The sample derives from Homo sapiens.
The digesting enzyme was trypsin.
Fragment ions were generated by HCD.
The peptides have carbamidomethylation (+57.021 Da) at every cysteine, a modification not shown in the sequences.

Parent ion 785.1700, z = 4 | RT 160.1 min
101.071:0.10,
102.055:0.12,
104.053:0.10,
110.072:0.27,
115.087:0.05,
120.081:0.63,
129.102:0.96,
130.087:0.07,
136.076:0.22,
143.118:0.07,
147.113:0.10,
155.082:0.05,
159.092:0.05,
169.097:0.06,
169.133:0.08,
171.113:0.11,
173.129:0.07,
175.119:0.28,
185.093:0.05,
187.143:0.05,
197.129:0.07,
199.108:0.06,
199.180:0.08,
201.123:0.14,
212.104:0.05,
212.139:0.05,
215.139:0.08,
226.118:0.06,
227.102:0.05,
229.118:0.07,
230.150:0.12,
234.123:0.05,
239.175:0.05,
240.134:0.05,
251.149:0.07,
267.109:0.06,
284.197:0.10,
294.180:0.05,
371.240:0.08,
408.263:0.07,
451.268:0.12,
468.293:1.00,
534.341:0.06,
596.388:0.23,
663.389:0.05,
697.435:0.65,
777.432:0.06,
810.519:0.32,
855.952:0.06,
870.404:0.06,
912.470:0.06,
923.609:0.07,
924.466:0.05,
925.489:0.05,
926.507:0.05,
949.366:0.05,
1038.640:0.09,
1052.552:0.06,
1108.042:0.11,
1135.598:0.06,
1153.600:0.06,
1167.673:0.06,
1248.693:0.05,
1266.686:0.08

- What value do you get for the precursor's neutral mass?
  Computed: 3136.651 Da. Method: (m/z − 1.00728) × 4.

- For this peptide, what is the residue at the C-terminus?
  It is arginine (R).

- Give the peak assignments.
  - 175.12: y1
- 371.24: y3
- 468.29: y4
- 596.39: y5
- 697.44: y6
- 810.52: y7
- 923.61: y8
- 1038.64: y9
- 1167.67: y10
- 171.11: b2
- 284.20: b3
- 534.34: b5
- 663.39: b6
- 777.43: b7
- 1052.55: b9
- 1153.60: b10
- 1266.69: b11
- 912.47: b16^2+
- 1108.04: b19^2+
- 451.27: y4-17
- 1135.60: b10-18
- 143.12: a2
- 169.13: internal PV-28
- 187.14: internal TL-28
- 197.13: internal PV
- 201.12: internal DI-28
- 212.14: internal TK-18
- 215.14: internal TL
- 229.12: internal DI
- 230.15: internal TK
- 251.15: internal LH
- 267.11: internal HE
- 294.18: internal PPV
- 101.07: immonium Q
- 102.06: immonium E
- 110.07: immonium H
- 120.08: immonium F

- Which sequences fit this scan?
  IGILHENFQTLKAEDNFEDIITKPPVR (confidence 0.99)

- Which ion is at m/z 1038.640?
  m/z 1038.640 = y9; the last 9 residues (DIITKPPVR), charge 1+.

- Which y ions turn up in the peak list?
  y1, y3, y4, y5, y6, y7, y8, y9 and y10.

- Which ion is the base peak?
  The ion y4 accounts for m/z 468.293: the last 4 residues (PPVR), charge 1+.

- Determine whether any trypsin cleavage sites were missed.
  1 missed: after K12.